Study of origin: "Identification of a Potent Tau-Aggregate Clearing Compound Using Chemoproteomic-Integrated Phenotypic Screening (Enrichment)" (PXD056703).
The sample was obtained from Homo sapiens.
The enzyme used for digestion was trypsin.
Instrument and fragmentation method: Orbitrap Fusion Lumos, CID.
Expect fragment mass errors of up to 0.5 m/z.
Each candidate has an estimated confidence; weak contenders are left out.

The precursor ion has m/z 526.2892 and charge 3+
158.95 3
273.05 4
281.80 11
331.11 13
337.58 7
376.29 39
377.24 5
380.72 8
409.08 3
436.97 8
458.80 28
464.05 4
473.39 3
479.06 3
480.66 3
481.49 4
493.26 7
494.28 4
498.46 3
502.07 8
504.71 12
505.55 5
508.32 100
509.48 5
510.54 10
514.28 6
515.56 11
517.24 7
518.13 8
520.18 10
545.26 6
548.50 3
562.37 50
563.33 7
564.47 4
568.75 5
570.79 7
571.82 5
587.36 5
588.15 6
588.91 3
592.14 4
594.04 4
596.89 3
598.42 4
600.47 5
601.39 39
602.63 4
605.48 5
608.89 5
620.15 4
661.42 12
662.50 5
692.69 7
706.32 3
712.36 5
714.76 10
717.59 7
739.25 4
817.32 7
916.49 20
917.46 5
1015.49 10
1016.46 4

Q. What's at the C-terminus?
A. That is lysine (K).

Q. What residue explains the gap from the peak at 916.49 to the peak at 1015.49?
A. Here the gap is 99.00, a match for valine (V) with its residue mass of 99.07.

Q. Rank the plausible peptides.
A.
  RTEDDSLVVWK[TMT6plex] | very high, 99%

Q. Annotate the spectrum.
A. 376.29 -> y1, 562.37 -> y2, 281.80 -> y2^2+, 661.42 -> y3, 331.11 -> y3^2+, 817.32 -> b7, 916.49 -> b8, 458.80 -> b8^2+, 1015.49 -> b9, 508.32 -> b9^2+, 601.39 -> b10^2+, 377.24 -> y1 isotope, 563.33 -> y2 isotope, 662.50 -> y3 isotope, 917.46 -> b8 isotope, 1016.46 -> b9 isotope

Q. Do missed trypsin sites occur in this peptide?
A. 1 (after R1).

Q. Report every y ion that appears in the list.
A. y1, y2 and y3.

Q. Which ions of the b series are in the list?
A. b7, b8, b9 and b10.

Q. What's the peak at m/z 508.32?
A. The peak at m/z 508.32 belongs to b9^2+, i.e. the first 9 residues (RTEDDSLVV), charge 2+.